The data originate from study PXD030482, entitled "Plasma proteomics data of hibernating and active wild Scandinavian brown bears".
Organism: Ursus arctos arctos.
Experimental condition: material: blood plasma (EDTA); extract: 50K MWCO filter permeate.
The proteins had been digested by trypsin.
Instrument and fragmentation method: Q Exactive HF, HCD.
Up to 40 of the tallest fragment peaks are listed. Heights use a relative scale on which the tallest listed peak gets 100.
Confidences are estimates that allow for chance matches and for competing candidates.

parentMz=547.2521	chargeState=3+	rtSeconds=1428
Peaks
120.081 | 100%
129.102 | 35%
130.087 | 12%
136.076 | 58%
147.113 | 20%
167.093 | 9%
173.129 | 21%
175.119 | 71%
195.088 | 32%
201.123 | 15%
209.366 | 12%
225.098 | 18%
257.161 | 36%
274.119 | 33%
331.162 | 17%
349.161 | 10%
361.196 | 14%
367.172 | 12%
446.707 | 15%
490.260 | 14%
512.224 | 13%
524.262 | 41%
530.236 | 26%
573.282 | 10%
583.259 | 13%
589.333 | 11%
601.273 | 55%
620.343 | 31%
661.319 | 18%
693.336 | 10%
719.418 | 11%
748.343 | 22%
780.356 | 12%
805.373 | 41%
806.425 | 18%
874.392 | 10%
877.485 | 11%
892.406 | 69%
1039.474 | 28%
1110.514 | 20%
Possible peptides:
- HGATYAFSGSHYWR (firm)
Elemental formula: C76H98N22O20 | Mass error: +1.0 ppm | Share of listed intensity explained: 64% | Bonds covered: 11 of 13 | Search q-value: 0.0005 | Termini: one end was not made by the enzyme
Identified fragments: 175.119 is y1; 361.196 is y2; 524.262 is y3; 661.319 is y4; 331.162 is y4^2; 805.373 is y6; 1039.474 is y8; 1110.514 is y9; 195.088 is b2; 367.172 is b4; 530.236 is b5; 601.273 is b6; 748.343 is b7; 446.707 is b9^2; 349.161 is b4-H2O; 512.224 is b5-H2O; 583.259 is b6-H2O; 874.392 is b9-H2O; 167.093 is a2; 573.282 is a6; 225.098 is int(SH); 120.081 is imm(F); 136.076 is imm(Y)